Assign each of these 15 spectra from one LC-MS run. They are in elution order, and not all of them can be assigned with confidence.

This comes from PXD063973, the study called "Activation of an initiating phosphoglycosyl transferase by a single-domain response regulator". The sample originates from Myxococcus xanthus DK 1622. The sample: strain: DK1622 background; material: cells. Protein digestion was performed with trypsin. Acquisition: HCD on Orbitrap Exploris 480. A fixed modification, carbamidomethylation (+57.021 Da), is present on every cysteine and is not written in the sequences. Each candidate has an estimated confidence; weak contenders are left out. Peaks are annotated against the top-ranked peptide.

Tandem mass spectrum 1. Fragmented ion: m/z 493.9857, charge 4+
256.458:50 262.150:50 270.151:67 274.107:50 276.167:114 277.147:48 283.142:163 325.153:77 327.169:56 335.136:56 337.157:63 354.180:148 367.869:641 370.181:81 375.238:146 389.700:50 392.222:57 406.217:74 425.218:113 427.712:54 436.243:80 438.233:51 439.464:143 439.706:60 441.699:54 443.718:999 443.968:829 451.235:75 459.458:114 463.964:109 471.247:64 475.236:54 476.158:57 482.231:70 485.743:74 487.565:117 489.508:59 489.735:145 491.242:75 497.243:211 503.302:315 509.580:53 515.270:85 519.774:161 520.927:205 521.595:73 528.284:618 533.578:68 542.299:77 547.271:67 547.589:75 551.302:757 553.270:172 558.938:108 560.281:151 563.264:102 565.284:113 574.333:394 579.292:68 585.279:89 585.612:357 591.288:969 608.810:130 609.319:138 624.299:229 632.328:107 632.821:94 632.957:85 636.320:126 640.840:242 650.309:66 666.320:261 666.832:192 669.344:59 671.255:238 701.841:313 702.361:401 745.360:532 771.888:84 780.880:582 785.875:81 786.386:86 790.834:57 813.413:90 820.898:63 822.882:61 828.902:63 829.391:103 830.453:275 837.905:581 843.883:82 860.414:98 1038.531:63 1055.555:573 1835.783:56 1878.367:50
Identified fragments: 283.142 y_5++, 367.869 y_10+++, 406.217 y_11+++, 436.243 y_4, 443.718 y_17++++, 443.968 y_17++++ isotope, 489.735 precursor-NH3++++, 497.243 y_14+++, 520.927 y_15+++, 542.299 y_10-H2O++, 547.271 y_5-H2O, 551.302 y_10++, 558.938 y_16+++, 565.284 y_5, 591.288 y_17+++, 608.810 y_11++, 636.320 y_6, 666.320 y_12++, 701.841 y_13++, 745.360 y_14++, 771.888 y_15-H2O++, 780.880 y_15++, 828.902 y_16-H2O++, 829.391 y_16-NH3++, 837.905 y_16++, 860.414 y_8
Hits:
#1 SNPNASADDVK(me)SHAESTTK [0.80]
#2 SNPNASADD(me)VKSHAESTTK [0.05]
The site of the modification is ambiguous.

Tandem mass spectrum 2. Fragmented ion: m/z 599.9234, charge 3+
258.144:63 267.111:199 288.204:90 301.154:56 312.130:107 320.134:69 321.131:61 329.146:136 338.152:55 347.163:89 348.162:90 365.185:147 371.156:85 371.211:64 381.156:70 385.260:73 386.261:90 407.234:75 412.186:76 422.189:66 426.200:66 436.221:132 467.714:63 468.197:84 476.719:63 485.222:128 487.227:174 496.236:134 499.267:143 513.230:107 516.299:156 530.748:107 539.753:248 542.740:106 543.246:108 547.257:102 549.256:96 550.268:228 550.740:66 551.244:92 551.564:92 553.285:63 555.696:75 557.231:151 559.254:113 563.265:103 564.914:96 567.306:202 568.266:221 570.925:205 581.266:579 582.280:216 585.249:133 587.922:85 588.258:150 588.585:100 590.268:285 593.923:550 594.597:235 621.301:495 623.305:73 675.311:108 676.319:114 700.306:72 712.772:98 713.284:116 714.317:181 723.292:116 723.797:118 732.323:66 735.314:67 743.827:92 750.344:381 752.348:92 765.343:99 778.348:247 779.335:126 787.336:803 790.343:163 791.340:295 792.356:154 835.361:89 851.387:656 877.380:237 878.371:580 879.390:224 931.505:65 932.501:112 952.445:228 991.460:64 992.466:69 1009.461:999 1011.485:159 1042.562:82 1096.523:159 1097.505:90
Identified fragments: none
Hits: no confident match

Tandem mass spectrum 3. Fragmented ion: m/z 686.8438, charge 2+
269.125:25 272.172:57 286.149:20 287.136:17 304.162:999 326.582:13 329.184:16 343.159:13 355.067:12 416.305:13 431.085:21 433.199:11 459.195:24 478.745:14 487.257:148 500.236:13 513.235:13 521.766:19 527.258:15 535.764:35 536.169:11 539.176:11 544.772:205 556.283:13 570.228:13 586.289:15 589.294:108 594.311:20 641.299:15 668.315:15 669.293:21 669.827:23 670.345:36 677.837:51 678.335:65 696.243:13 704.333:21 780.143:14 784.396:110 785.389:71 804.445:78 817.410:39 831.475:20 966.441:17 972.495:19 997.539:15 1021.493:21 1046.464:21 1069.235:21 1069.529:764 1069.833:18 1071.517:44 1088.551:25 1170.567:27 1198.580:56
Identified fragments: 286.149 y_2-H2O, 287.136 y_2-NH3, 304.162 y_2, 343.159 internal QVN(deam), 478.745 y_8-NH3++, 487.257 y_8++, 535.764 y_9-H2O++, 544.772 y_9++, 556.283 b_5, 589.294 y_5, 594.311 y_10++, 677.837 precursor-H2O++, 678.335 precursor-NH3++, 704.333 y_6, 784.396 b_7, 817.410 y_7, 1069.529 b_10, 1071.517 y_9-NH3, 1088.551 y_9, 1170.567 y_10-NH3, 1198.580 b_11
Hits:
#1 GQVN(deam)RIDVADER [0.99]

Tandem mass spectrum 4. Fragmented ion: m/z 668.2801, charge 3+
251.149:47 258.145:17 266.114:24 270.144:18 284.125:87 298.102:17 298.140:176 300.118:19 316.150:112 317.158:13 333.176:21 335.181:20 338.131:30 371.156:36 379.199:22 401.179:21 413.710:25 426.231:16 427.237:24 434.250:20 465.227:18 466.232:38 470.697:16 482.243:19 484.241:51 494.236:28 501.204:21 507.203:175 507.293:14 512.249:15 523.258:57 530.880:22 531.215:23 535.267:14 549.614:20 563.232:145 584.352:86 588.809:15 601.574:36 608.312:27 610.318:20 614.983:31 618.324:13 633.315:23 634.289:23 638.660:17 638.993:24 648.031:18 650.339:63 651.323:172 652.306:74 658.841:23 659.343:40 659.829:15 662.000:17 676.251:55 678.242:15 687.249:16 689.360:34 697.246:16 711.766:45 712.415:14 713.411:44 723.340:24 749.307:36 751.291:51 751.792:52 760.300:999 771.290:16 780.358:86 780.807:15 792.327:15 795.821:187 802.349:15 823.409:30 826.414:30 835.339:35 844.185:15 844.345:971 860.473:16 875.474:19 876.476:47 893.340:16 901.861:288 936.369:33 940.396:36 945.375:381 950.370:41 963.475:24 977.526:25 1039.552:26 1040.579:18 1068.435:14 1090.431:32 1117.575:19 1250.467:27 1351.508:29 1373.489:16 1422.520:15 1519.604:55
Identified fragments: none
Hits: no reliable match

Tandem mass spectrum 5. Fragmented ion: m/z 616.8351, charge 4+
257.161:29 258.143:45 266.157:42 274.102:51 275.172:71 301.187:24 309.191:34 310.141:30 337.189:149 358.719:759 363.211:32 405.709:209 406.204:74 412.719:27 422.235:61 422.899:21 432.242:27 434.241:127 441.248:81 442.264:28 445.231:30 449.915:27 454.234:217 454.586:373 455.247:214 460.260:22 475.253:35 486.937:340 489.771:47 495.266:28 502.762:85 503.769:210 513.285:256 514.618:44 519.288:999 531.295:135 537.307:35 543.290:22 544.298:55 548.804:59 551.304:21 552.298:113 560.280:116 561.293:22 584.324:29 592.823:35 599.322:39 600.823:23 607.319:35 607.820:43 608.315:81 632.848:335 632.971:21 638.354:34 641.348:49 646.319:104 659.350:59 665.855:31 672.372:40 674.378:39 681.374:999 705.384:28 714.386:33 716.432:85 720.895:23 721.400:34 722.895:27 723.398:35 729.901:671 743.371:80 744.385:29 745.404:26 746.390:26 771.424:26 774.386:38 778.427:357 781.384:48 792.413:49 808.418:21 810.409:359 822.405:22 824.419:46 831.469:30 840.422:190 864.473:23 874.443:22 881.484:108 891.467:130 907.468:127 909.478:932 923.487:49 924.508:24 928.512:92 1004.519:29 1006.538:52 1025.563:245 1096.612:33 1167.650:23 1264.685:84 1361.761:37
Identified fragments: 257.161 y_2-H2O, 258.143 y_2-NH3, 274.102 internal TGD, 275.172 y_2, 310.141 internal PPD, 337.189 internal PPAA, 358.719 y_6++, 405.709 b_8++, 422.235 y_12+++, 434.241 internal PPPAA, 442.264 internal VK(me)AE, 454.586 y_13+++, 455.247 b_9++, 475.253 y_4, 486.937 y_14+++, 503.769 b_10++, 513.285 y_9++, 519.288 y_15+++, 531.295 internal PPPPAA, 543.290 b_11-H2O++, 548.804 y_10++, 552.298 b_11++, 584.324 y_11++, 600.823 b_12++, 632.848 y_12++, 672.372 y_13-H2O++, 681.374 y_13++, 716.432 y_6, 720.895 y_14-H2O++, 721.400 y_14-H2O++ isotope, 729.901 y_14++, 778.427 y_15++, 810.409 b_8, 881.484 a_9, 891.467 b_9-H2O, 909.478 b_9, 928.512 y_8, 1006.538 b_10, 1025.563 y_9, 1264.685 y_12
Hits:
#1 KHASLTGDVPPPPAAPPDVK(me)AEQK [0.85]

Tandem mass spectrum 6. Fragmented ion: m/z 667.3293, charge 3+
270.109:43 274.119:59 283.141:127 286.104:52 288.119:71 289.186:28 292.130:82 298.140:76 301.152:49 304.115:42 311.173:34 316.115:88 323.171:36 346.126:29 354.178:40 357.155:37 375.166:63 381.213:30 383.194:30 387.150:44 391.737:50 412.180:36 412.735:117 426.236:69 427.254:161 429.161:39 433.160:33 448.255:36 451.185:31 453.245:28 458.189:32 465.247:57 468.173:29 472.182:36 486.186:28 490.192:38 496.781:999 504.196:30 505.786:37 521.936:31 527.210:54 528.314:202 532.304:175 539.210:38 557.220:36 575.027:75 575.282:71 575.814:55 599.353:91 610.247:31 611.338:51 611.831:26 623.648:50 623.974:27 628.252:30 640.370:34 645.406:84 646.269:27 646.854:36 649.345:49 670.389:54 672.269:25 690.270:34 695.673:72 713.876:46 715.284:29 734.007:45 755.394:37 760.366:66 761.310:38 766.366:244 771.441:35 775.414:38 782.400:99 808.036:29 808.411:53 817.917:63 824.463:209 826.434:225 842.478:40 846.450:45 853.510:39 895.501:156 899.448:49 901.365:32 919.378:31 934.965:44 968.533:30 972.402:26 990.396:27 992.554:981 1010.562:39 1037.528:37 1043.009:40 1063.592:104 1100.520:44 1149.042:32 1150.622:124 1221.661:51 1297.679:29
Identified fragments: none
Hits: unidentified

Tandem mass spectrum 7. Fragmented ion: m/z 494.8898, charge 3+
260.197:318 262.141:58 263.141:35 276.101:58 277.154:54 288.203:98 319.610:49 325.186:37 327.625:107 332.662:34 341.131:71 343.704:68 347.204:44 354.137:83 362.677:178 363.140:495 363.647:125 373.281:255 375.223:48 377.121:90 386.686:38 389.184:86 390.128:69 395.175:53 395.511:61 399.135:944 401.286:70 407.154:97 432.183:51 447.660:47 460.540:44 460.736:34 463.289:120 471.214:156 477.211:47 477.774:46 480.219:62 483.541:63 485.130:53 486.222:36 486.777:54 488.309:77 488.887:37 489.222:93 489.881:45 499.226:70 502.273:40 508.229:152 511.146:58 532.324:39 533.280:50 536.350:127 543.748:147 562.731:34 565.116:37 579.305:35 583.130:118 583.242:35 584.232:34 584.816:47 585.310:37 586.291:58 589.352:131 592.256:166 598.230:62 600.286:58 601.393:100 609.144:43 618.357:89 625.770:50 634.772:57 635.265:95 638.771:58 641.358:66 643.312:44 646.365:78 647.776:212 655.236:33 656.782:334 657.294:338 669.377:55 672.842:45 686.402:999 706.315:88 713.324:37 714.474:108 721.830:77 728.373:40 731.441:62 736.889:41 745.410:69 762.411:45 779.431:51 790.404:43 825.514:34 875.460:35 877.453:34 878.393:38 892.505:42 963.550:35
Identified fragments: 288.203 y_2, 343.704 y_6++, 395.175 y_11+++, 395.511 y_11+++ isotope, 401.286 y_3, 471.214 y_13+++, 486.222 b_5, 488.887 precursor-H2O+++, 489.222 precursor-NH3+++, 499.226 y_9++, 532.324 y_4, 589.352 y_5, 592.256 y_11++, 647.776 y_12-H2O++, 656.782 y_12++, 669.377 y_6-NH3, 686.402 y_6, 706.315 y_13++
Hits:
#1 AVEGEGTDPGMLLR, carrying a calcium ion in place of two protons (+37.947 Da) at an undetermined site [0.90]

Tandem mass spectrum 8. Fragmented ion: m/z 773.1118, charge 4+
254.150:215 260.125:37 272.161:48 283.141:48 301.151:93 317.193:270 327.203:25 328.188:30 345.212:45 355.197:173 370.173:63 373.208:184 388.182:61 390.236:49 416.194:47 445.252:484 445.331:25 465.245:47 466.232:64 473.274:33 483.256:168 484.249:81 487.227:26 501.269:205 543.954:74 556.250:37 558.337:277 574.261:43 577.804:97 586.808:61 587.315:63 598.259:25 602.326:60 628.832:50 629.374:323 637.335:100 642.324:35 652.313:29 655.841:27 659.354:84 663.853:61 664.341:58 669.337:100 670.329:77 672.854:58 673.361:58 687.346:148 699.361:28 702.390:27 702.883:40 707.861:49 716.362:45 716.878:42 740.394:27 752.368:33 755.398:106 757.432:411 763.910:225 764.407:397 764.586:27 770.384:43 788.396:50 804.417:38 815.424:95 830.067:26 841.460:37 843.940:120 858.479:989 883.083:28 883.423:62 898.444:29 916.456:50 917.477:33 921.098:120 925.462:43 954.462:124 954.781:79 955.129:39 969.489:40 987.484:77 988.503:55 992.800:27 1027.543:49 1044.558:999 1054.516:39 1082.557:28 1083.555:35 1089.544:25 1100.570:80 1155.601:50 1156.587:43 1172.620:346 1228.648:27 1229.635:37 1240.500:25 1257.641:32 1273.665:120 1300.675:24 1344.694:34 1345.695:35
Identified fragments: 301.151 a_3, 543.954 y_15+++, 602.326 y_11++, 702.390 y_13++, 804.417 y_7, 815.424 y_15++, 843.940 y_16++, 883.083 y_25+++, 883.423 y_25+++ isotope, 916.456 y_17-H2O++, 921.098 y_26+++, 925.462 y_17++, 1089.544 y_21++, 1240.500 b_12
Hits:
#1 NN(deam)VNCTAHAGEAYGPESISQAIHNLGAHR [0.25]
#2 NNVN(deam)CTAHAGEAYGPESISQAIHNLGAHR [0.10]
#3 N(deam)NVNCTAHAGEAYGPESISQAIHNLGAHR [0.10]
The site of the modification is ambiguous.

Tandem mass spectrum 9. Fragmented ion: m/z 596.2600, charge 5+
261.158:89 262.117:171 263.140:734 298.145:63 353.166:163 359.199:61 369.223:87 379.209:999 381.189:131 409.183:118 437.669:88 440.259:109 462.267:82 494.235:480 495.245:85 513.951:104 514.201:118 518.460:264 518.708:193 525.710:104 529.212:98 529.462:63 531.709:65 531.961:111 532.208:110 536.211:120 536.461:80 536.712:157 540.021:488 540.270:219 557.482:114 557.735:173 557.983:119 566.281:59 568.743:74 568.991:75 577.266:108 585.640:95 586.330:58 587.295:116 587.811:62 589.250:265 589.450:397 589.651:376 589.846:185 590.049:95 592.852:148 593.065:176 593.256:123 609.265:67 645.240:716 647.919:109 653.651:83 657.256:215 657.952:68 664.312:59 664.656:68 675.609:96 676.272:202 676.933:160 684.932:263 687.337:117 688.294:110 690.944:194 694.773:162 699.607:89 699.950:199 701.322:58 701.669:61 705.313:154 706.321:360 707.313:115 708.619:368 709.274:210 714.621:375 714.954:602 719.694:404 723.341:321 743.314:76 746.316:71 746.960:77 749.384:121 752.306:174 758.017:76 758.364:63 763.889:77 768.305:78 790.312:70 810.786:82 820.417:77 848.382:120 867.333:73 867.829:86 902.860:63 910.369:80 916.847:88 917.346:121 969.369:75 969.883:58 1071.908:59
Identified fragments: 262.117 b_3, 298.145 y_5++, 353.166 y_6-H2O++, 379.209 y_3, 381.189 a_4, 409.183 b_4, 494.235 y_4, 577.266 y_5-H2O, 592.852 precursor-NH3^5, 657.256 b_18+++, 690.944 b_19+++, 706.321 y_6-NH3, 714.621 b_20+++, 714.954 b_20+++ isotope, 723.341 y_6, 752.306 b_21+++, 916.847 b_17++, 917.346 b_17++ isotope
Hits:
#1 GFGFIAQDDGGADVFCHHTAIQTDGFR with a potassium ion in place of a proton (+37.956 Da) (unlocalised) [0.40]

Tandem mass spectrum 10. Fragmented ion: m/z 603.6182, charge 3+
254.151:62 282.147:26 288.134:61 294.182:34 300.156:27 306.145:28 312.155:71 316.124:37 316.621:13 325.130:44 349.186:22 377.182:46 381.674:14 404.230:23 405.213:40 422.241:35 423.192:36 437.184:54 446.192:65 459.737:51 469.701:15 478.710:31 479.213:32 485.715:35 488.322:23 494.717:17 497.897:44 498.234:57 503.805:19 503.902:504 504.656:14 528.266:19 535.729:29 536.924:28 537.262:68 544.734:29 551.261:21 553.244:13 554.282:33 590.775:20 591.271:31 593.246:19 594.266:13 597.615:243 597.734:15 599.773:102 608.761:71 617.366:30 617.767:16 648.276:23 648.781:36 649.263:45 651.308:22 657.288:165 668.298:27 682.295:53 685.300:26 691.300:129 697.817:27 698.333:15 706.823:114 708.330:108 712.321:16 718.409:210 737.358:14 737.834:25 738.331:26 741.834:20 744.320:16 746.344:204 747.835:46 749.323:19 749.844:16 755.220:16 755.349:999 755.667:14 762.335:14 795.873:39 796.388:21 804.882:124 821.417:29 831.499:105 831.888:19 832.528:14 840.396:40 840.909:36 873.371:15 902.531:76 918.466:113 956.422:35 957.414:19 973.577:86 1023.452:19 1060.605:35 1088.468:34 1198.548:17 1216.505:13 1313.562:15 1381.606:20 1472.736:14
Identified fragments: none
Hits: no peptide assigned

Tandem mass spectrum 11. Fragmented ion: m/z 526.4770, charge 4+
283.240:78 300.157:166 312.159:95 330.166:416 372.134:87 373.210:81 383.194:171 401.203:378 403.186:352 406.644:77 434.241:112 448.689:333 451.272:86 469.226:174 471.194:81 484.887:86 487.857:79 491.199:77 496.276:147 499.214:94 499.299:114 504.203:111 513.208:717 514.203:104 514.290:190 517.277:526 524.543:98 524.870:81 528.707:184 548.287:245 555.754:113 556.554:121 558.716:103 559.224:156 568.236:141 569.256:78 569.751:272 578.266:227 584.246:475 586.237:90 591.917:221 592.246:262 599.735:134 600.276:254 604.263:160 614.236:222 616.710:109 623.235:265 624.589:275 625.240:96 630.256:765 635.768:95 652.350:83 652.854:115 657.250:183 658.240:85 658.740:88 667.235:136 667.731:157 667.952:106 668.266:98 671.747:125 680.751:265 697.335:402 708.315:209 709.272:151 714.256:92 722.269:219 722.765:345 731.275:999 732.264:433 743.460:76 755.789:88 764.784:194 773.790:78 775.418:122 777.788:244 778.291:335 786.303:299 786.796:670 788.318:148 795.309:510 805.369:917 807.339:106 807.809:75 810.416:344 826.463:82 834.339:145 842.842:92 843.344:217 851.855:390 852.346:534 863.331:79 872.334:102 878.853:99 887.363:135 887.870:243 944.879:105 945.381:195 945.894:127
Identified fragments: 300.157 internal LDA, 312.159 b_3-H2O, 330.166 b_3, 372.134 internal PCN, 373.210 a_4, 383.194 b_4-H2O, 401.203 b_4, 403.186 y_6++, 434.241 y_3, 496.276 b_5-H2O, 514.290 b_5, 548.287 y_4, 604.263 y_9++, 671.747 y_10-H2O++, 680.751 y_10++, 708.315 y_5, 722.269 y_11-H2O++, 722.765 y_11-NH3++, 731.275 y_11++, 786.303 y_12-H2O++, 786.796 y_12-NH3++, 795.309 y_12++, 805.369 y_6, 842.842 y_13-H2O++, 843.344 y_13-NH3++, 851.855 y_13++, 878.853 y_14-NH3++, 887.363 y_14++, 887.870 y_14++ isotope, 944.879 y_15++, 945.381 y_15++ isotope
Hits:
#1 TLDALQTDELCPCNWTK plus a calcium ion in place of two protons (+37.947 Da), site not determined [0.90]

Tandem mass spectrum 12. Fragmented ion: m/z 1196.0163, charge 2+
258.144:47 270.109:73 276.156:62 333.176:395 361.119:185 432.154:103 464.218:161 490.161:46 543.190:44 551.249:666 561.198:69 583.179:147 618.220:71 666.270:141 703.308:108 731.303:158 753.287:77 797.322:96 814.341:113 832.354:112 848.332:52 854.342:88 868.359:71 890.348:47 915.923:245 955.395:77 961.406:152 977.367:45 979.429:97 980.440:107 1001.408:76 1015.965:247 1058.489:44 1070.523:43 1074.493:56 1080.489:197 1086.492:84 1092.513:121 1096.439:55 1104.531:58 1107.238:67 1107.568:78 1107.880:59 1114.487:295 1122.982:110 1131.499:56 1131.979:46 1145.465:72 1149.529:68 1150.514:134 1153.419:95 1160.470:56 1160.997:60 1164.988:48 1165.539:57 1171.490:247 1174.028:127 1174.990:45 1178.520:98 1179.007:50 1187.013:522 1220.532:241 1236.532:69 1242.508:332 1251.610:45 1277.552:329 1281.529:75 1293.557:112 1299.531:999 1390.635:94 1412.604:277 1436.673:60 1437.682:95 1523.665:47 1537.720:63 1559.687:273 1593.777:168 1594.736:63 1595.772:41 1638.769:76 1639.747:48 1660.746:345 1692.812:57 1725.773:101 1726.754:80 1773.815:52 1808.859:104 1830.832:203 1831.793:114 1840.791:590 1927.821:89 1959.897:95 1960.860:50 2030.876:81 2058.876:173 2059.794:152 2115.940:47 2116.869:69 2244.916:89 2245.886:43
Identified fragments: none
Hits: unknown

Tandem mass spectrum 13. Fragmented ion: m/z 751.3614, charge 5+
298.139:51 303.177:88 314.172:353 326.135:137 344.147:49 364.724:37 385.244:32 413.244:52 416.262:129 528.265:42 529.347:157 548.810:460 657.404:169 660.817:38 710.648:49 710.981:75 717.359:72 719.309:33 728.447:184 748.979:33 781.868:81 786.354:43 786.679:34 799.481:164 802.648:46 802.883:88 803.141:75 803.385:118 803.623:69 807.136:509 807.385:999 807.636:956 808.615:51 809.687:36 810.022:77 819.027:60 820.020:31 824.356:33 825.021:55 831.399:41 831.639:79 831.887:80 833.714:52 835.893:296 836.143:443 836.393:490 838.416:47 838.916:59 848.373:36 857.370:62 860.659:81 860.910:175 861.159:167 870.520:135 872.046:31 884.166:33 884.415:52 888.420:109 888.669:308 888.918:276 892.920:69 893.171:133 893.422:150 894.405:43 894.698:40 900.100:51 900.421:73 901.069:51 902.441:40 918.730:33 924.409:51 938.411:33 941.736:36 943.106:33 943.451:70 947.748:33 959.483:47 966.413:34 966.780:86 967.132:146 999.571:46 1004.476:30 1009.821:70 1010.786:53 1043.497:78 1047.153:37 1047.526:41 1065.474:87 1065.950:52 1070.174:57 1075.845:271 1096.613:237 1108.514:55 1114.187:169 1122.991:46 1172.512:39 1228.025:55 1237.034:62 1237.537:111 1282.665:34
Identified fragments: 298.139 internal PEA, 303.177 y_2, 314.172 b_3, 326.135 internal EVD-H2O, 344.147 internal EVD, 364.724 y_6++, 385.244 a_4, 413.244 b_4, 416.262 y_3, 528.265 b_5, 529.347 y_4, 548.810 y_10++, 657.404 y_5, 660.817 y_12++, 717.359 y_13++, 728.447 y_6, 781.868 y_14++, 799.481 y_7, 803.385 b_15++, 838.416 y_15++, 838.916 y_15++ isotope, 870.520 y_8, 900.100 y_24+++, 902.441 y_16++, 943.106 y_25+++, 966.780 y_26+++, 999.571 y_9, 1009.821 y_27+++, 1043.497 y_28+++, 1075.845 y_29+++, 1096.613 y_10, 1108.514 b_11-H2O, 1114.187 y_30+++
Hits:
#1 AIEVDPTEAEAHRDAALCQLELGEPEAAAQLLQR + a calcium ion in place of two protons (+37.947 Da) (site open) [0.90]

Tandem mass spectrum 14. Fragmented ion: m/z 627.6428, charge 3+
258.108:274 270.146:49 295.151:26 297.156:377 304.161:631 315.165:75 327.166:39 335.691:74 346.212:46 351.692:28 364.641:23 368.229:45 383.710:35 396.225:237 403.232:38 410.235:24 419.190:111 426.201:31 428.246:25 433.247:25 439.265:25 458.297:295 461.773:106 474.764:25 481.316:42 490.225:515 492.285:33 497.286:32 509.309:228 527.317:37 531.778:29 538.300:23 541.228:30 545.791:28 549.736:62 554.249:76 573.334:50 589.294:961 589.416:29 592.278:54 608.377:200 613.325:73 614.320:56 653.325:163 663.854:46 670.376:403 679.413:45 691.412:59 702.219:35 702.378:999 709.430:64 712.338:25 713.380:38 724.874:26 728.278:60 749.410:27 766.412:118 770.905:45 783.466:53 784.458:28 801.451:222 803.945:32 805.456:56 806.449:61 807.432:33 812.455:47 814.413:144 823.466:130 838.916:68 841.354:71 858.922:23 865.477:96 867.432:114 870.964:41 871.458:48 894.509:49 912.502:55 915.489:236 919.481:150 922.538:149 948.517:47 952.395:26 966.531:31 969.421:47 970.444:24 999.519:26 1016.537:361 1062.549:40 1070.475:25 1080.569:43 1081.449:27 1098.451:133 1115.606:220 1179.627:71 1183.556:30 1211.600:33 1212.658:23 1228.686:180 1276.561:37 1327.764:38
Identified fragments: none
Hits: unknown

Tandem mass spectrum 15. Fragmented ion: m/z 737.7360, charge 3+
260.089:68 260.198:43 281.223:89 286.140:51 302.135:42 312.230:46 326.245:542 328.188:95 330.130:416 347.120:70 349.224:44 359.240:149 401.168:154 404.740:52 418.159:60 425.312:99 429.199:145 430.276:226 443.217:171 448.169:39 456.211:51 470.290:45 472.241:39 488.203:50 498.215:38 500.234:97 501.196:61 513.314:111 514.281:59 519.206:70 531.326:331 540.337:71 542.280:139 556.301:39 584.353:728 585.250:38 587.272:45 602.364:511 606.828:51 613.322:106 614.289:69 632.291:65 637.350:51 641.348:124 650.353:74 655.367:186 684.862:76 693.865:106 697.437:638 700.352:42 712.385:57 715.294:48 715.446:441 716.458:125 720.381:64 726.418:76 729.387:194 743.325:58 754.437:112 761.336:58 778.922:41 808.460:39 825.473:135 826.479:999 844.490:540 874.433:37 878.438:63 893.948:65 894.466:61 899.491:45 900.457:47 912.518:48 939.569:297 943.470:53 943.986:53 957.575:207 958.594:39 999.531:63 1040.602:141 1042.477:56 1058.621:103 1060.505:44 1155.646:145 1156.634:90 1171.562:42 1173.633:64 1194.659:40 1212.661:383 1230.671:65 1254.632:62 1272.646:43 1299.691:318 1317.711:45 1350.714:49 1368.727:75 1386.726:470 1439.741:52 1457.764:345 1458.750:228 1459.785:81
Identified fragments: none
Hits: not identified